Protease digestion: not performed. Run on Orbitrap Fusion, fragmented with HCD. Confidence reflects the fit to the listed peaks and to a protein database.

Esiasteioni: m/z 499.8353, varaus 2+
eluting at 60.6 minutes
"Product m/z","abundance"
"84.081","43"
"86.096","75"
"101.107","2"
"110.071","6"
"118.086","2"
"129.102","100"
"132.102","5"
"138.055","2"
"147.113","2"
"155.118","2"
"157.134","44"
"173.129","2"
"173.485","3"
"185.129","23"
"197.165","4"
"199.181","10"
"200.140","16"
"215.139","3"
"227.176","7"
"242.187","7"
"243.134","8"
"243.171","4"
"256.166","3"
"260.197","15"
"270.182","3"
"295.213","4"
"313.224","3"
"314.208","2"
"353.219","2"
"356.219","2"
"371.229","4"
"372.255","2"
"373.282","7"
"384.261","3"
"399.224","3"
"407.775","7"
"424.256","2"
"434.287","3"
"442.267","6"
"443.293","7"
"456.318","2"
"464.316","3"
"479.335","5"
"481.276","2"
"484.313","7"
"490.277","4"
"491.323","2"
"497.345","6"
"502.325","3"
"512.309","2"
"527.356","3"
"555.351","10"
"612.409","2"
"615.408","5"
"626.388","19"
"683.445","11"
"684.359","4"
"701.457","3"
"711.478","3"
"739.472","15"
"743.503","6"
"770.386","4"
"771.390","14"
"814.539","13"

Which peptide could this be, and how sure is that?
ALAKIEIKL
Match probability: 99%
Not ruled out: -

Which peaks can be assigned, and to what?
imm. L/I	86.096
a2	157.134
imm. K-NH3	84.081
b2	185.129
b6	626.388
int(AK)	200.140
y2	260.197
b7	739.472
y7	814.539
int(IE)	243.134
y4-H2O	484.313
y2-H2O	242.187
y3	373.282
y7^2	407.775
int(AKIE)	442.267
y6	743.503
b5	497.345
y1	132.102
y5	615.408
b5-H2O	479.335
int(KIE)	371.229
y2-NH3	243.171
int(IE-CO)	215.139
y4	502.325
y8^2	464.316
b4	384.261
b3	256.166
int(LAK)	313.224
b8^2	434.287
a7	711.478
int(IEI)	356.219
imm. K	101.107
int(KIE-H2O)	353.219
precursor-NH3^2	491.323
y6^2	372.255